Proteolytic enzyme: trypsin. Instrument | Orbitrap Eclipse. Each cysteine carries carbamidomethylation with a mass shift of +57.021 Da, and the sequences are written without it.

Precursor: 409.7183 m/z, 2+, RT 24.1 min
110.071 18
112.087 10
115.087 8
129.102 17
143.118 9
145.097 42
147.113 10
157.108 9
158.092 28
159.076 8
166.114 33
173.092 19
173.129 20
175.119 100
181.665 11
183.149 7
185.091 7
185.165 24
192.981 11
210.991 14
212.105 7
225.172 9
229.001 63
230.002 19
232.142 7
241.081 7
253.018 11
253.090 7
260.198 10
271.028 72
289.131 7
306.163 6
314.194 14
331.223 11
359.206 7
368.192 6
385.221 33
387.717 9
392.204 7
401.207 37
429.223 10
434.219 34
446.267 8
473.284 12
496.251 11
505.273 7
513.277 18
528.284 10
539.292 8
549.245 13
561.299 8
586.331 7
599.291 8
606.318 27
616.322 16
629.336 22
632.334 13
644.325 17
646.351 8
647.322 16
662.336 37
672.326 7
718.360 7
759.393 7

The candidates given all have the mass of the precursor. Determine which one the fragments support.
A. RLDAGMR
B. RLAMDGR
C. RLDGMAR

A = RLDAGMR. Matched b and y fragment ions: 8 for A, 5 for B and 6 for C.

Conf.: near certain, 99%
What each peak is: y1 at 175.12, p-NH3++ at 401.21, y6 at 662.34, y4 at 434.22, b3 at 385.22, y1-NH3 at 158.09, b5 at 513.28, b6 at 644.33, a6 at 616.32, y5 at 549.25, b5-NH3 at 496.25, R-NH3 immonium at 112.09, y1-H2O at 157.11, y2-NH3 at 289.13, y2 at 306.16, b3-NH3 at 368.19